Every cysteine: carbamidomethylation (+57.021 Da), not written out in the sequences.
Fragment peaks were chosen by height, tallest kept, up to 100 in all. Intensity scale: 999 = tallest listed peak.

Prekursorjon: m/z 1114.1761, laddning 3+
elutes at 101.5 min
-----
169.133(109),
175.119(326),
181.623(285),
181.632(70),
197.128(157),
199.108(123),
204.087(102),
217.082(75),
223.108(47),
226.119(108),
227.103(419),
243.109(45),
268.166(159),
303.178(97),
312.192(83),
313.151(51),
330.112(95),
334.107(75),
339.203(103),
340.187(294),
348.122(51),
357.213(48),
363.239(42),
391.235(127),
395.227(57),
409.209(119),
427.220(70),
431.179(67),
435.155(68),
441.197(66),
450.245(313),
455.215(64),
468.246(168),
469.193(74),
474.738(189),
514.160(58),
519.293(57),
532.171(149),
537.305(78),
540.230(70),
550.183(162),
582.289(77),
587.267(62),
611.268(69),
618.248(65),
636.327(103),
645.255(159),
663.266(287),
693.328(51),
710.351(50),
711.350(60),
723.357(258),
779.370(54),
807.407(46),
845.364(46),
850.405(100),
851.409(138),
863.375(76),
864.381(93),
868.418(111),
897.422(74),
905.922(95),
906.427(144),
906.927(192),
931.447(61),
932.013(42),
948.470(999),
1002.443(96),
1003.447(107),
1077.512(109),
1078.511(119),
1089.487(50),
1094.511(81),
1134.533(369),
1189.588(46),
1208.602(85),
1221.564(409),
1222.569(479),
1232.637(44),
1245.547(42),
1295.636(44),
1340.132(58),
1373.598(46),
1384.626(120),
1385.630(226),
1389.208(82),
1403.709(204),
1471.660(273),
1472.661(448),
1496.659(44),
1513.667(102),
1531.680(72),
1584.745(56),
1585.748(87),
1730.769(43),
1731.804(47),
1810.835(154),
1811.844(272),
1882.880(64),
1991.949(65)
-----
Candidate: DTMSDLPEIQNGASAPEISYSGEPQSWFQR
Est. probability: 0.99
PTMs: none
Precursor error: +2.2 ppm
Explained intensity: 66%
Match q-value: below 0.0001
Identified fragments: 175.12 y1; 199.11 PE-CO internal; 217.08 b2; 226.12 PQ internal; 227.10 PE internal; 243.11 QN internal; 303.18 y2; 313.15 PQS internal; 330.11 b3-H2O; 334.11 MSD internal; 340.19 LPE internal; 348.12 b3; 427.22 PEIS internal; 435.16 b4; 450.25 y3; 455.22 DLPE internal; 468.25 PEIQ internal; 474.74 y7^2; 532.17 b5-H2O; 550.18 b5; 582.29 PEIQN internal; 636.33 y4; 645.26 b6-H2O; 663.27 b6; 723.36 y5; 851.41 y6; 905.92 y15^2; 906.43 y15^2 M+1; 906.93 y15^2 M+2; 931.45 y7-NH3; 948.47 y7; 1002.44 b9; 1003.45 b9 M+1; 1077.51 y8; 1078.51 y8 M+1; 1134.53 y9; 1221.56 y10; 1222.57 y10 M+1; 1384.63 y11; 1471.66 y12; 1472.66 y12 M+1; 1584.75 y13; 1585.75 y13 M+1; 1810.84 y15; 1811.84 y15 M+1

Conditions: The sample analysed here came from Cricetulus griseus. Sample details: strain: CHO-K1GS (non-antibody producing); material: cell pellet; medium: CD FortiCHO with 4 mM L-glutamine; treatment: cycloheximide before harvest; dose: 100 µg/ml for 5 min; time: 96 h (exponential phase). Proteolysis was carried out with trypsin. Recorded with HCD fragmentation (instrument: Orbitrap Eclipse).